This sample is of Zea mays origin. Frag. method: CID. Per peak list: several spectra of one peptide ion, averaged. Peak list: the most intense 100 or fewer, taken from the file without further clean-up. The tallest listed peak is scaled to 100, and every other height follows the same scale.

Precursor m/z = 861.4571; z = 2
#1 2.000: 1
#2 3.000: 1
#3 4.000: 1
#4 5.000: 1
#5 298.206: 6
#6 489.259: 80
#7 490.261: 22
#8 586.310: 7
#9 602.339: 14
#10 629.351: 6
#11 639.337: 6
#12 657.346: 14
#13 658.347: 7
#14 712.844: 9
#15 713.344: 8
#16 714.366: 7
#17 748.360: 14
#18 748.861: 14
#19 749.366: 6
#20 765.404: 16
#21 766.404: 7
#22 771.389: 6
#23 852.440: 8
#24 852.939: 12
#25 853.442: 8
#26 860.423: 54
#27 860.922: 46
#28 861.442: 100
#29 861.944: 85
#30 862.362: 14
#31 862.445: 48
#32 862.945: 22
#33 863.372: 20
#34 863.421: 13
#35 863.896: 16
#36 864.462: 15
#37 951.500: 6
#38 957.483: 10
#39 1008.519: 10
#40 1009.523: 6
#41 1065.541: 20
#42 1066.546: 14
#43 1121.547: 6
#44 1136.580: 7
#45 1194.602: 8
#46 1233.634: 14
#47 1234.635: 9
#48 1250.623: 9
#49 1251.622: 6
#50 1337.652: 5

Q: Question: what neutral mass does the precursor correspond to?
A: Neutral mass = 2 × (m/z − 1.00728) = 1720.900 Da.

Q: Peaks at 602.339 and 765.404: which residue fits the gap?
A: The separation is 163.065, consistent with tyrosine (Y) at residue mass 163.063.

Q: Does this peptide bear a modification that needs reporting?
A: No, none to report.

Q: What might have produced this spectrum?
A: LLASSGGAGGSVYIPSSAK (very strong, 99%)

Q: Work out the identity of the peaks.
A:
* 489.259 = y5
* 602.339 = y6
* 765.404 = y7
* 864.462 = y8
* 951.500 = y9
* 1008.519 = y10
* 1065.541 = y11
* 1136.580 = y12
* 1250.623 = y14
* 1337.652 = y15
* 712.844 = y16++
* 748.360 = y17++
* 298.206 = b3
* 586.310 = b7
* 657.346 = b8
* 714.366 = b9
* 771.389 = b10
* 957.483 = b12
* 1233.634 = b14
* 639.337 = b8-H2O
* 629.351 = a8
* 852.440 = p-H2O++
* 852.939 = p-NH3++
* 861.442 = p++
* 490.261 = y5 isotope
* 658.347 = b8 isotope
* 713.344 = y16++ isotope
* 748.861 = y17++ isotope
* 749.366 = y17++ 2nd isotope
* 766.404 = y7 isotope
* 853.442 = p-NH3++ isotope
* 861.944 = p++ isotope
* 862.445 = p++ 2nd isotope
* 862.945 = p++ 3rd isotope
* 1009.523 = y10 isotope
* 1066.546 = y11 isotope
* 1234.635 = b14 isotope
* 1251.622 = y14 isotope

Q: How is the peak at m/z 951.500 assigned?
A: The peak at m/z 951.500 belongs to y9, i.e. the last 9 residues (SVYIPSSAK), charge 1+.

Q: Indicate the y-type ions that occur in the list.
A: y5, y6, y7, y8, y9, y10, y11, y12, y14, y15, y16 and y17.

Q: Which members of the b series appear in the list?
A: b3, b7, b8, b9, b10, b12 and b14.